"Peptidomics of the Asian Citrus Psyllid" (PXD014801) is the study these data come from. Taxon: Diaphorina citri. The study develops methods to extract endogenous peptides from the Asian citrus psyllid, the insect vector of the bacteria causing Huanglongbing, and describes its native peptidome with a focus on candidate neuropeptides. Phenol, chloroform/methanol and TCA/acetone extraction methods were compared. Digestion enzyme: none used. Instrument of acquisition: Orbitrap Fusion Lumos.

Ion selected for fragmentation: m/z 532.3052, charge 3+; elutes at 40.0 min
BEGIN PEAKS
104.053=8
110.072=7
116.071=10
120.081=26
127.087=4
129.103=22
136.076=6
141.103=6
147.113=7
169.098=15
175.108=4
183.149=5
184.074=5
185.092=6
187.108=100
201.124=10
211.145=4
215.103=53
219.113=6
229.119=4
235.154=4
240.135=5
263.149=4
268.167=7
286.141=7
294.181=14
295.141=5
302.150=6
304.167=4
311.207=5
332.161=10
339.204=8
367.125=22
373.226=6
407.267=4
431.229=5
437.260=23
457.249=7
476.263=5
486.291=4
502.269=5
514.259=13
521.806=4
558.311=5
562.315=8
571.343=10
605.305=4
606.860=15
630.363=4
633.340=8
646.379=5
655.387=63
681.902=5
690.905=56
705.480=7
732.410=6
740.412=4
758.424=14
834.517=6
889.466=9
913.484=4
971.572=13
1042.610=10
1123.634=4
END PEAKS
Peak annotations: 147.113 is y1 | 294.181 is y2 | 407.267 is y3 | 834.517 is y7 | 971.572 is y8 | 486.291 is y8++ | 1042.610 is y9 | 521.806 is y9++ | 571.343 is y10++ | 606.860 is y11++ | 655.387 is y12++ | 437.260 is y12+++ | 690.905 is y13++ | 215.103 is b2 | 286.141 is b3 | 502.269 is b10++ | 129.103 is y1-H2O | 646.379 is y12-H2O++ | 681.902 is y13-H2O++ | 187.108 is a2 | 141.103 is internal AP-CO | 169.098 is internal AP | 240.135 is internal APA | 268.167 is internal VAP | 339.204 is internal VAPA | 476.263 is internal PAVAH | 605.305 is internal PAVAHE | 110.072 is imm H | 120.081 is imm F
Possible sequences:
  DVAPAVAHEIGKIFK	0.99
Modified residues: none
Chemical formula: C74H119N19O20
Calculated monoisotopic mass: 1593.8879 Da
Matched intensity: 68%
Cleavages seen: 11 of 14
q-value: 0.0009
Protein: Uncharacterized protein LOC103521603 (LOC103521603, A0A1S3DN85)
Protein's organism: Diaphorina citri